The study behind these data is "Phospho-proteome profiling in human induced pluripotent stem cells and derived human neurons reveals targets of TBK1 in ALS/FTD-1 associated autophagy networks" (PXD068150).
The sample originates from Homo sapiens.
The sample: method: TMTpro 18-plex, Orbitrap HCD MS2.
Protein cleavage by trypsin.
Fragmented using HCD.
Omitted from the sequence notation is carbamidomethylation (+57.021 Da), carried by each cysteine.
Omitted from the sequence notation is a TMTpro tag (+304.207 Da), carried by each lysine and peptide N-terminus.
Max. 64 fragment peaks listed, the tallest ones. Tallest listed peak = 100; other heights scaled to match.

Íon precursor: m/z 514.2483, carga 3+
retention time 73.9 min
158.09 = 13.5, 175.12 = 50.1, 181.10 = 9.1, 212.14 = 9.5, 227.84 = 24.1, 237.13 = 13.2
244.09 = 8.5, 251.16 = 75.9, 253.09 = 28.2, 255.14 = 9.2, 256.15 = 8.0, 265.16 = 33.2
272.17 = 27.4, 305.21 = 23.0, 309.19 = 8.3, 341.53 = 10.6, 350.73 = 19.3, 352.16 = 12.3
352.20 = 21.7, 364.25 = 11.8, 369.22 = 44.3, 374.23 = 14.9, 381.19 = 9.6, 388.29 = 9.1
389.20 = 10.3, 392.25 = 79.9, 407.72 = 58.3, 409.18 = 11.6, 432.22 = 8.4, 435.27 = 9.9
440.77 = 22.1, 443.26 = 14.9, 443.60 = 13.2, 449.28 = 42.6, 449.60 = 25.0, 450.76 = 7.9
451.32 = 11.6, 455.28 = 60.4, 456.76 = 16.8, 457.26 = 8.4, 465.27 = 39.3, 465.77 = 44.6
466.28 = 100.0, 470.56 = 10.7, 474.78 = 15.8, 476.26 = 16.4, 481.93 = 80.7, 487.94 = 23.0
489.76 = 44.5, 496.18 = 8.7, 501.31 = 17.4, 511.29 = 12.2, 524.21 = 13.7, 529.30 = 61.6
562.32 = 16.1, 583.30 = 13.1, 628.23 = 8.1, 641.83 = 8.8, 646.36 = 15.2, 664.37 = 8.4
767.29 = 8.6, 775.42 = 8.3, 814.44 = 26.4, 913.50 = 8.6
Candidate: SHLGN[+0.9840]VHDQDN (probable)
Bonds covered: 5 of 10; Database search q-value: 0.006; From protein: PEST proteolytic signal-containing nuclear protein (PCNP, Q8WW12); Residues whose order the peaks leave open: L3-N5, H7-D8, Q9-N11
Peaks accounted for:
b2-H2O++	256.15
b2++	265.16
whole tag	305.21
int N[+0.9840]VH	352.16
a1	364.25
b1	392.25
b5++	407.72
int GN[+0.9840]VH	409.18
b6++	457.26
int HDQD	496.18
a2	501.31
b2-H2O	511.29
b2	529.30
b8++	583.30
y5	628.23
b5	814.44
b6	913.50